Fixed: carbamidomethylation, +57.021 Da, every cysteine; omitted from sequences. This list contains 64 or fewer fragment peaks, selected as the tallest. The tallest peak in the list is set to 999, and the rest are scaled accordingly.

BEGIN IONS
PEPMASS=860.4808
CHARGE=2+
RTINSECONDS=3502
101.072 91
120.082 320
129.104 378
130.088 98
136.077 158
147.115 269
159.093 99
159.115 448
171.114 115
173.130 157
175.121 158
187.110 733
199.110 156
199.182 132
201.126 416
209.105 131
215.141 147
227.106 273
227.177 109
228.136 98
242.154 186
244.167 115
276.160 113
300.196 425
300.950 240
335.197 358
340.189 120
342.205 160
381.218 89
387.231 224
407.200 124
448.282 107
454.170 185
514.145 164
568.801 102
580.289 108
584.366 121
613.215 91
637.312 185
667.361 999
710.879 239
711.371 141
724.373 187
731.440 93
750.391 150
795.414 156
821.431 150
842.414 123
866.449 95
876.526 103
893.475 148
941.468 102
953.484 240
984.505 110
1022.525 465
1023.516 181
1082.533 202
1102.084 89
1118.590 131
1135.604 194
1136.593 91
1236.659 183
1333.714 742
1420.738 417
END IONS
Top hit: SVISPTIENW(+31.99)LISTK
Estimated probability: 85%
Close rivals: something unlisted (prob. 15%)
Mods: dioxidation on W10
Precursor error: +22.1 ppm
Bonds covered: 10 of 14
Protein match: DEAD-box ATP-dependent RNA helicase CshB (cshB, A0AAW9K4T5)
Organism: Carnobacterium maltaromaticum
Precursor neutral mass: 1718.947 Da
Residues whose order the peaks leave open: S1-V2, N9-L11, S13-T14
Peaks accounted for: 129.104 = y1-H2O, 130.088 = y1-NH3, 147.115 = y1, 159.093 = imm(W), 159.115 = a2, 171.114 = PT-CO internal, 173.130 = IS-CO internal, 187.110 = b2, 199.110 = PT internal, 199.182 = LI-CO internal, 201.126 = IS internal, 215.141 = TI internal, 227.177 = LI internal, 300.196 = b3, 335.197 = y3, 387.231 = b4, 448.282 = y4, 667.361 = y11++, 710.879 = y12++, 893.475 = y7, 1022.525 = y8, 1118.590 = y9-NH3, 1135.604 = y9, 1236.659 = y10, 1333.714 = y11, 1420.738 = y12

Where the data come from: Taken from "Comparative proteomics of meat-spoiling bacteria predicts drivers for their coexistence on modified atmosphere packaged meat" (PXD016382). The sample: material: bacterial cells; medium: meat simulation medium; time: exponential growth phase. The digest was prepared with trypsin. These are HCD spectra acquired on Q Exactive HF-X.